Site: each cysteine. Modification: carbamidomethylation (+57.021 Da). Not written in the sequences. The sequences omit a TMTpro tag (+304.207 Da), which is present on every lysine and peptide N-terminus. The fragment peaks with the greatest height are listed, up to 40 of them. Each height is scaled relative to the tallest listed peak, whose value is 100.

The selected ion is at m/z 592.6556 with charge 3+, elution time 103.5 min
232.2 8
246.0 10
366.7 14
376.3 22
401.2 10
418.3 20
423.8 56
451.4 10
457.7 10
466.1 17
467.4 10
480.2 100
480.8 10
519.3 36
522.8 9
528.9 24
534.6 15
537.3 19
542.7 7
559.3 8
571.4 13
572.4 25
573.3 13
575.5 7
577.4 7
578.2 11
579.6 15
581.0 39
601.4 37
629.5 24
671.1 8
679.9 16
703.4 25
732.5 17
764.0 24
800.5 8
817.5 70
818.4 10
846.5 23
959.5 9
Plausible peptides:
#1 APQMNINIATWGR: almost certain
Mods: only the fixed ones
Precursor mass error: -1.3 ppm
Bonds covered: 9 of 12
Source protein: Serine/threonine-protein kinase N2 (PKN2, Q16513)
Peak identities: 232.2 is y2; 376.3 is b1; 401.2 is y3-NH3; 418.3 is y3; 423.8 is b5++; 466.1 is y8++; 480.2 is b6++; 519.3 is y4; 522.8 is y9++; 537.3 is b7++; 572.4 is y5-H2O; 601.4 is b3; 629.5 is b9++; 671.1 is b10-H2O++; 679.9 is b10++; 703.4 is y6; 732.5 is b4; 764.0 is b11-H2O++; 800.5 is y7-NH3; 817.5 is y7; 818.4 is y7 isotope; 846.5 is b5; 959.5 is b6

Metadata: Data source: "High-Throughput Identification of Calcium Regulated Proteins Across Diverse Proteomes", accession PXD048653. Species sampled: Homo sapiens. Sample details: strain: HEK293T; material: cell lysate, soluble fraction after heating; treatment: thermal gradient 42-62 °C (PISA); fraction: 2. Protease for the digest: trypsin. The spectra come from Orbitrap Eclipse, and fragmentation was by CID. Fragment m/z values are accurate only to about 0.5.